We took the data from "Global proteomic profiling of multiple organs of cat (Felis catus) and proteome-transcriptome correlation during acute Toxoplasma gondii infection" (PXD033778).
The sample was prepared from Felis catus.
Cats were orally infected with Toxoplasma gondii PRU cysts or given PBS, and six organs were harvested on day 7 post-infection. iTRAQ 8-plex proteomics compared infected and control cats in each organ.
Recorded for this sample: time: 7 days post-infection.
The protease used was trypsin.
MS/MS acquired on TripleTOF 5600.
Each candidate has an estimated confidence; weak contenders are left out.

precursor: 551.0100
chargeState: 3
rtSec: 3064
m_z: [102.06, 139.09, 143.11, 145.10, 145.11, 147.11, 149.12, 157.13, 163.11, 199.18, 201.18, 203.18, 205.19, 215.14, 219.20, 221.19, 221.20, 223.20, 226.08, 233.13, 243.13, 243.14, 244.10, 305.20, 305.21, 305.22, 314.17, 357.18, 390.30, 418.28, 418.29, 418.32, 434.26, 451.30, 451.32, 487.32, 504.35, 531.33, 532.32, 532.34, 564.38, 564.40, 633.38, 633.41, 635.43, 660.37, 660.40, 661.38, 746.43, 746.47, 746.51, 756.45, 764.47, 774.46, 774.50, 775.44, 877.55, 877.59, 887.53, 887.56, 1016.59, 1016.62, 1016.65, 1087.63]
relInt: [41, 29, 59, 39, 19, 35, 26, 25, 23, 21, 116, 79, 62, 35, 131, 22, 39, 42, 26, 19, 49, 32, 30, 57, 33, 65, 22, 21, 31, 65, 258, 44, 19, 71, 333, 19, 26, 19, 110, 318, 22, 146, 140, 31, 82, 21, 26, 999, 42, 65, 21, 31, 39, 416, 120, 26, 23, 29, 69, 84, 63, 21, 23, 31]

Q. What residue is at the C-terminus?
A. Lysine, symbol K.

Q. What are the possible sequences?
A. [+304.2054]-LNELLEAIK[+304.2054] (prob. 99%)

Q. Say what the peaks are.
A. 661.38 b3; 774.46 b4; 451.32 y1; 532.34 b2; 418.29 b1; 564.40 y2; 633.38 a3; 887.56 b5; 635.43 y3; 746.47 y4-H2O; 1016.59 b6; 243.13 int EL; 764.47 y4; 215.14 int EL-CO; 305.21 cleaved tag; 390.30 a1; 756.45 b4-H2O; 1087.63 b7; 504.35 a2; 487.32 y6-NH3(2+)

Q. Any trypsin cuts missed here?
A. No missed cleavages.

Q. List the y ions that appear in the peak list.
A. y1, y2, y3 and y4.